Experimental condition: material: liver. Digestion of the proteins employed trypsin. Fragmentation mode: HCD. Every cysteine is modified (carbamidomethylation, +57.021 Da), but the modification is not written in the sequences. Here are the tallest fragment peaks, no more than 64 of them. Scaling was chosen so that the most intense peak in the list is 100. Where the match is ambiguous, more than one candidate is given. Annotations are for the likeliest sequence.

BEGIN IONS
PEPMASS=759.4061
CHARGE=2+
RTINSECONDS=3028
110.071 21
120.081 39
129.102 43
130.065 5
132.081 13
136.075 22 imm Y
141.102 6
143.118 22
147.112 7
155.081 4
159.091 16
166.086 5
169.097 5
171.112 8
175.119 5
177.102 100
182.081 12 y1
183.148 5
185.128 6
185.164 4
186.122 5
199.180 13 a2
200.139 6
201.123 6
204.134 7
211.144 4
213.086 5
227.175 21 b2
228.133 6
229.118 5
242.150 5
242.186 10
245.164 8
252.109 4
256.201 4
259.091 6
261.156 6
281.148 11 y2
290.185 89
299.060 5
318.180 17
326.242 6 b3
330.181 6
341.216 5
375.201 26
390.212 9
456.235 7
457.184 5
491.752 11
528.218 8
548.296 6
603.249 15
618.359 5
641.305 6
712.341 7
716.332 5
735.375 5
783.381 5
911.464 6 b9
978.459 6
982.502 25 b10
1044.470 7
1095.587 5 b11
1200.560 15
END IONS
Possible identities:
1. ILVEPACGAALAAVY (0.95)
Modified residues: only the fixed ones; Intensity explained: 15%; Cleavages seen: 7 of 14; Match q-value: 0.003; Order not fixed by the main ion series: E4-A9